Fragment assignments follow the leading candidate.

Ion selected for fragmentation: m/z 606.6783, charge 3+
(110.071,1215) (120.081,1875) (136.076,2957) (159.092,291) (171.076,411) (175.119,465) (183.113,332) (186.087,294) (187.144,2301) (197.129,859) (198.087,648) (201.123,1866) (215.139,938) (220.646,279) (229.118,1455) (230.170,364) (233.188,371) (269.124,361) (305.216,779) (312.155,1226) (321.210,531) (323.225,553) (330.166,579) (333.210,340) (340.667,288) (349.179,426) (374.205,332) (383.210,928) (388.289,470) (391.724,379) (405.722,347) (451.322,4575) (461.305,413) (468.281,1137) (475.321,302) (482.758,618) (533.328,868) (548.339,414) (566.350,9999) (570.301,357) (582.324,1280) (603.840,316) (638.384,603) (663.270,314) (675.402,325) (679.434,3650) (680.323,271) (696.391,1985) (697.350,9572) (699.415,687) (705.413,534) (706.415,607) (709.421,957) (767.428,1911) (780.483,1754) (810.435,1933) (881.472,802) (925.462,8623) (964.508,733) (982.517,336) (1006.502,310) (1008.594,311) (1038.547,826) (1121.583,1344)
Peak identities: 136.076: imm Y, 187.144: int LT-CO, 197.129: int LT-H2O, 201.123: int DI-CO, 215.139: int LT, 229.118: int DI, 305.216: intact tag, 312.155: int DLT-H2O, 330.166: int DLT, 451.322: y1, 468.281: b1, 548.339: y2-H2O, 566.350: y2, 582.324: b2, 679.434: y3, 680.323: b3-NH3, 697.350: b3, 780.483: y4, 810.435: b4, 925.462: b5, 1008.594: y6, 1038.547: b6, 1121.583: b7-H2O
Call: [+304.2071]-YNDIDLTIDK[+304.2071], confident, 99%
Mods: a TMTpro tag on the N-terminus and a TMTpro tag on K10; Chemical formula: C69[13C]14H134N14[15N]4O26; Calculated monoisotopic mass: 1817.0068 Da; Explained intensity: 71%; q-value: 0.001; Protein: Glutamate--cysteine ligase catalytic subunit (Gclc, P97494); Residues: 343-352; Measured neutral mass: 1817.013 Da; Order taken from the database: none

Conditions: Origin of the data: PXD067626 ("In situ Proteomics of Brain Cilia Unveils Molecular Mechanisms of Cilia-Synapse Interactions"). Source organism: Mus musculus. Sample conditions: extract: streptavidin-enriched biotinylated proteins; fraction: fraction 3. The sample was digested using trypsin. Fragmentation was done with HCD.